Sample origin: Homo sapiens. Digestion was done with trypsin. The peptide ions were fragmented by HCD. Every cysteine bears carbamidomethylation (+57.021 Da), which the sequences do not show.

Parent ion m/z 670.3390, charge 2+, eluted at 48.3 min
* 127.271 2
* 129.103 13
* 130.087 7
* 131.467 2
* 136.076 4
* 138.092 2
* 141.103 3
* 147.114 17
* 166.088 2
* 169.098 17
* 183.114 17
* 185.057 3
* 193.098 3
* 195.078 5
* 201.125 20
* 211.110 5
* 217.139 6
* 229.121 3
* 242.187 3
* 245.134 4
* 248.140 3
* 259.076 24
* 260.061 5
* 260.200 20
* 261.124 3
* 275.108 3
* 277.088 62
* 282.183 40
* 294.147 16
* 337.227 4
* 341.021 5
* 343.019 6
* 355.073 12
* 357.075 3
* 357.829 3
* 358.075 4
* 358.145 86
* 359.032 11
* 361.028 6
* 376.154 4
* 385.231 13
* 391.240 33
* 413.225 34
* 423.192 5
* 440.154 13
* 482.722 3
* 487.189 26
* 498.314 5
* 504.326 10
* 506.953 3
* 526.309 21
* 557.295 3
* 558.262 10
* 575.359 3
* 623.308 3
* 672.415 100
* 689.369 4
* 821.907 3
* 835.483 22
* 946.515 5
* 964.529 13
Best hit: EVM[Oxidation]EYPAIMLK (firm)
PTMs: oxidation on M3
Protein's organism: Homo sapiens
Precursor neutral mass: 1338.663 Da
Explained peaks: 129.103 = y1-H2O; 130.087 = y1-NH3; 136.076 = Imm-Y; 141.103 = internal PA-CO; 147.114 = y1; 169.098 = internal PA; 201.125 = a2; 211.110 = b2-H2O; 217.139 = internal IM-CO; 229.121 = b2; 242.187 = y2-H2O; 245.134 = internal IM; 259.076 = internal M[Oxidation]E-H2O; 260.200 = y2; 261.124 = internal YP; 277.088 = internal M[Oxidation]E; 282.183 = internal PAI; 358.145 = b3-H2O; 376.154 = b3; 391.240 = y3; 413.225 = internal PAIM; 440.154 = internal M[Oxidation]EY; 487.189 = b4-H2O; 504.326 = y4; 526.309 = internal PAIML; 575.359 = y5; 672.415 = y6; 835.483 = y7; 946.515 = y8-H2O; 964.529 = y8